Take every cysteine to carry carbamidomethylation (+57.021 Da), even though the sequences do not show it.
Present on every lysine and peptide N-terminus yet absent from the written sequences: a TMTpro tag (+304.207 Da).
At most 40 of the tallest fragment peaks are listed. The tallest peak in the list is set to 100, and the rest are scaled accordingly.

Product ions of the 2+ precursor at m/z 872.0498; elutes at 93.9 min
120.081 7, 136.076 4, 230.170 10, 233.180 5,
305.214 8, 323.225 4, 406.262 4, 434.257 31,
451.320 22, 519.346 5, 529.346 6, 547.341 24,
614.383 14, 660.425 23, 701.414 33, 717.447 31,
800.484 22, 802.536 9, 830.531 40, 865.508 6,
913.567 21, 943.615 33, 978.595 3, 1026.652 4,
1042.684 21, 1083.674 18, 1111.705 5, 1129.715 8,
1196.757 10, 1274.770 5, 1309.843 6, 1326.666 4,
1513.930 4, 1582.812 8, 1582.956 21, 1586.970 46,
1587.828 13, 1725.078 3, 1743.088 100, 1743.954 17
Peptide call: EILGIIVSYK, 0.70 or ELLGILVSYK, 0.30
Peaks accounted for (best match):
120.081 7 unassigned, 136.076 4 Y immonium, 230.170 10 unassigned, 233.180 5 unassigned,
305.214 8 intact tag, 323.225 4 unassigned, 406.262 4 a1, 434.257 31 b1,
451.320 22 y1, 519.346 5 a2, 529.346 6 unassigned, 547.341 24 b2,
614.383 14 y2, 660.425 23 b3, 701.414 33 y3, 717.447 31 b4,
800.484 22 y4, 802.536 9 a5, 830.531 40 b5, 865.508 6 unassigned,
913.567 21 y5, 943.615 33 b6, 978.595 3 unassigned, 1026.652 4 y6,
1042.684 21 b7, 1083.674 18 y7, 1111.705 5 b8-H2O, 1129.715 8 b8,
1196.757 10 y8, 1274.770 5 b9-H2O, 1309.843 6 y9, 1326.666 4 unassigned,
1513.930 4 unassigned, 1582.812 8 unassigned, 1582.956 21 unassigned, 1586.970 46 unassigned,
1587.828 13 unassigned, 1725.078 3 unassigned, 1743.088 100 precursor, 1743.954 17 unassigned

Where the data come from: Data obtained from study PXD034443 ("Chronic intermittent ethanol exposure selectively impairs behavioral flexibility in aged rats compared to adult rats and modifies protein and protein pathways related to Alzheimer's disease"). Sample origin: Rattus norvegicus. Enzyme used for proteolysis: trypsin. Instrument used: Q Exactive HF.